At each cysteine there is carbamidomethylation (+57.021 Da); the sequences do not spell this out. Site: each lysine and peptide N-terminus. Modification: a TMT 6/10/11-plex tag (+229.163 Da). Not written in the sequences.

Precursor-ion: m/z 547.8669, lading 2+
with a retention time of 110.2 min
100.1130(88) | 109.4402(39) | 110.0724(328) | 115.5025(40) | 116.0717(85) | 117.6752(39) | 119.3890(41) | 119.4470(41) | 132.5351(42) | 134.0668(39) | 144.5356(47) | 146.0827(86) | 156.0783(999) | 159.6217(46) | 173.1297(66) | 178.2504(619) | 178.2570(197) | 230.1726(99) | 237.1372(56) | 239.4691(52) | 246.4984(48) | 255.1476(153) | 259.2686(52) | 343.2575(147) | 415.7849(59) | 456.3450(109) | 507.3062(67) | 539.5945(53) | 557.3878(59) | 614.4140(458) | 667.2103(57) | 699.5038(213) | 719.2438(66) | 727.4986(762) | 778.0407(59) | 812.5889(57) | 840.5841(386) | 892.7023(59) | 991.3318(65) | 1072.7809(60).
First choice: LLTGLLVH
Estimated confidence: 0.99
Calculated mass: 1093.7062 Da
Matched intensity: 63%
Bonds covered: 7 of 7
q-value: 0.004
Taxon: Desulfitobacterium hafniense
Cleavage: one end was not made by the enzyme
Order not shown by the fragments: none
Labelled peaks:
ion	m/z
y1	156.0783
b5	727.4986
b4	614.4140
b6	840.5841
imm. H	110.0724
a5	699.5038
y2	255.1476
b1	343.2575
b2	456.3450
tag ion	230.1726
b3	557.3878
a6	812.5889
y2-H2O	237.1372

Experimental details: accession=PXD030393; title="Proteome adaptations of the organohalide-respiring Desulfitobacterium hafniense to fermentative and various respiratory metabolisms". The sample material stems from Desulfitobacterium hafniense DCB-2. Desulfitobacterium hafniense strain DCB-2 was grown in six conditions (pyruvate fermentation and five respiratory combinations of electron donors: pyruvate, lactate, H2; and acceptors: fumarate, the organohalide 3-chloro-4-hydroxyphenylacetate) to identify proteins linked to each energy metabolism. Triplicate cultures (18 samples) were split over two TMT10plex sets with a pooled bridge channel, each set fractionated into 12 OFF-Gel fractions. Conditions of this sample: strain: DCB-2; material: cells; extract: OFF-Gel peptide fraction; fraction: 10. The peptides result from digestion with trypsin. Note that the data were acquired on Orbitrap Fusion Lumos with HCD fragmentation.